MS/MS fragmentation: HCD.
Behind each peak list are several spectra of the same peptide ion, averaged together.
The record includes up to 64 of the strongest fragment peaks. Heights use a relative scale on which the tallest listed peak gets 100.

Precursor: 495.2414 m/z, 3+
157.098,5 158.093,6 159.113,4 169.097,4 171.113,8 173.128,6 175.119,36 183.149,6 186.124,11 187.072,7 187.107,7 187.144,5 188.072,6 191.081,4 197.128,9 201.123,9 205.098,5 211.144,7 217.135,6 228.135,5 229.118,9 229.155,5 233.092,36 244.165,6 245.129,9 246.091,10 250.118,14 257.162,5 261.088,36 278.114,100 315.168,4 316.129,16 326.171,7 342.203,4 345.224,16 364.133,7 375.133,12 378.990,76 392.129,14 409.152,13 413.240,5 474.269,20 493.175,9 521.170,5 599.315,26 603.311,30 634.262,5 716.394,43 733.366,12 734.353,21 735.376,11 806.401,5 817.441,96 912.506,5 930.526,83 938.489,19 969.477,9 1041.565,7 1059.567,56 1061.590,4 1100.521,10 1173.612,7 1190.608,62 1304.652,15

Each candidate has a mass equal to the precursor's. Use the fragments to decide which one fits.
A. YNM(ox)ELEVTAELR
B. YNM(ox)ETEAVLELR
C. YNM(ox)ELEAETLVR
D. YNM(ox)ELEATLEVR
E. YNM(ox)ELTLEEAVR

Selected: E, YNM(ox)ELTLEEAVR. b and y ions with a match: 5 for A, 4 for B, 5 for C, 5 for D and 9 for E.

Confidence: 99%
Fragment assignments: 158.093 y1-NH3+; 171.113 internal-AV; 175.119 y1+; 250.118 a2+; 257.162 y2-NH3+; 261.088 b2-NH3+; 278.114 b2+; 345.224 y3+; 474.269 y4+; 603.311 y5+; 716.394 y6+; 817.441 y7+; 930.526 y8+; 1041.565 y9-H2O+; 1059.567 y9+